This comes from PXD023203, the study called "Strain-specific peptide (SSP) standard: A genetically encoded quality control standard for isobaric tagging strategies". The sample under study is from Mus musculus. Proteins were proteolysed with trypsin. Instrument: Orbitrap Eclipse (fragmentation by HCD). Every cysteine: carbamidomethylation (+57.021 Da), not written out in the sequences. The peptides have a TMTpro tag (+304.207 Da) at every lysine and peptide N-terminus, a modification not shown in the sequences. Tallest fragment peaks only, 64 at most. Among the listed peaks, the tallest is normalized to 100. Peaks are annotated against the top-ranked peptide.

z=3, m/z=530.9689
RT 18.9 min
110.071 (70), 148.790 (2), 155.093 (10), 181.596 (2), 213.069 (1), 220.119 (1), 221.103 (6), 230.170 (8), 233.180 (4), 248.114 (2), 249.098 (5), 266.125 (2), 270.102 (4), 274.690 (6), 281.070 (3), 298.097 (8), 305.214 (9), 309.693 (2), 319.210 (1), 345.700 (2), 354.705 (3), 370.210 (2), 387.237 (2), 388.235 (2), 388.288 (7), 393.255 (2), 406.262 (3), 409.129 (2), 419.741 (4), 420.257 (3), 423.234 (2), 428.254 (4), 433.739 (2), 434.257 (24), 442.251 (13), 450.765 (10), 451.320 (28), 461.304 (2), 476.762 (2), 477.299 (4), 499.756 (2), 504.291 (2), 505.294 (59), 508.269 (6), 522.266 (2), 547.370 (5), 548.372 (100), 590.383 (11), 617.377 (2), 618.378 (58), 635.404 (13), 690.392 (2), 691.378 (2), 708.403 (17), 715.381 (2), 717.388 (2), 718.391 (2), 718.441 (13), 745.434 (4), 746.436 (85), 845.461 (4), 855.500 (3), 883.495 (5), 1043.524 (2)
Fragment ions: 110.07 (imm H); 266.13 (int(QH)); 270.10 (int(HC-CO)); 274.69 (y2²⁺); 298.10 (int(HC)); 305.21 (whole tag); 354.71 (y3²⁺); 406.26 (a1); 423.23 (y4²⁺); 433.74 (b5-NH3²⁺); 434.26 (b1); 442.25 (b5²⁺); 451.32 (y1); 477.30 (a2); 505.29 (b2); 522.27 (b6²⁺); 548.37 (y2); 590.38 (a3); 618.38 (b3); 690.39 (y3-H2O); 691.38 (y3-NH3); 708.40 (y3); 718.44 (a4); 746.44 (b4); 845.46 (y4); 855.50 (a5); 883.50 (b5); 1043.52 (b6)
Candidates:
* EALQHCPK, secure, 99%
Modified residues: only the fixed ones
Molecular formula: C57[13C]14H117N15[15N]4O19S
Theoretical neutral mass: 1589.8845 Da
Error: +0.2 ppm
Explained intensity: 81%
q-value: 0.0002
Organism: Mus musculus
Order not fixed by the main ion series: none